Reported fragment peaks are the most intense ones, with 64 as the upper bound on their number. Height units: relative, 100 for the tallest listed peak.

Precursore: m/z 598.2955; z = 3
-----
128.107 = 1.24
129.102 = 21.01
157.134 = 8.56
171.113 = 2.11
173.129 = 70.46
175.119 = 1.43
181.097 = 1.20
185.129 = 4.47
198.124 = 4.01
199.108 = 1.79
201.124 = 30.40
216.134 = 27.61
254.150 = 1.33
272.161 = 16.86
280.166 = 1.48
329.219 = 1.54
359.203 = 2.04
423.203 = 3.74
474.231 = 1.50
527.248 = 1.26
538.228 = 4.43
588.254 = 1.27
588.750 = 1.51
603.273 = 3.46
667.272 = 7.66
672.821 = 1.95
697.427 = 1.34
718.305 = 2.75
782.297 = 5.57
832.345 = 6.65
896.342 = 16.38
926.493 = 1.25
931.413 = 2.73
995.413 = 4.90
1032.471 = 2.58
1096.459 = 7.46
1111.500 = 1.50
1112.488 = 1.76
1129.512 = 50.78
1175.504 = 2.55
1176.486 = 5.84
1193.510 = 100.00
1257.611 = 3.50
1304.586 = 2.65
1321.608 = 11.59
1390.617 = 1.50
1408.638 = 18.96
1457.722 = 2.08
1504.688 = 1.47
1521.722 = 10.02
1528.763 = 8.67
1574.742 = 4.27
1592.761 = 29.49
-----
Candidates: {"SLAISKPTVNDEDM(+15.99)TR": "99%"}
PTMs: oxidation on M14 | Molecular formula: C73H125N21O29S | Calculated mass: 1791.8673 Da | Error: -1.5 ppm | Intensity explained: 94% | Bonds covered: 13 of 15 | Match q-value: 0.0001 | Protein: vesicle-fusing ATPase (LOC113496395, A0A7E5VSR8) | Protein positions: 413-428 | Protein's organism: Trichoplusia ni | Precursor neutral mass: 1791.865 Da
Assignments:
1193.51,y10
173.13,a2
1129.51,y10-64
201.12,b2
1592.76,y14
216.13,internal-SK
1408.64,y12
272.16,b3
896.34,y7
1321.61,y11
1521.72,y13
1528.76,y14-64
157.13,internal-LA-28
667.27,y5
1096.46,y9
832.35,y7-64
1176.49,y10-17
782.30,y6
995.41,y8
185.13,internal-LA
538.23,y4
1574.74,y14-18
198.12,internal-SK-18
423.20,y3
1257.61,y11-64
603.27,y5-64
718.31,y6-64
931.41,y8-64
1304.59,y11-17
1175.50,y10-18
171.11,internal-PT-28
1457.72,y13-64
359.20,y3-64
199.11,internal-PT
329.22,internal-ISK
588.75,y10-17(2+)
1390.62,y12-18
474.23,y4-64
1504.69,y13-17
175.12,y1
697.43,b7
254.15,b3-18
588.25,y10-18(2+)
527.25,internal-PTVND
181.10,internal-PT-18

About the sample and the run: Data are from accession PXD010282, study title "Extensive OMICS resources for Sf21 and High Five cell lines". The study covers Spodoptera frugiperda and Trichoplusia ni. The sample: strain: High Five; material: cells; extract: tryptic peptides, high pH reversed-phase prefractionated; method: MaxQuant Andromeda peak list, HCD FTMS. Digestion was done with trypsin. Charge deconvolution was applied to those fragments whose charge was readable.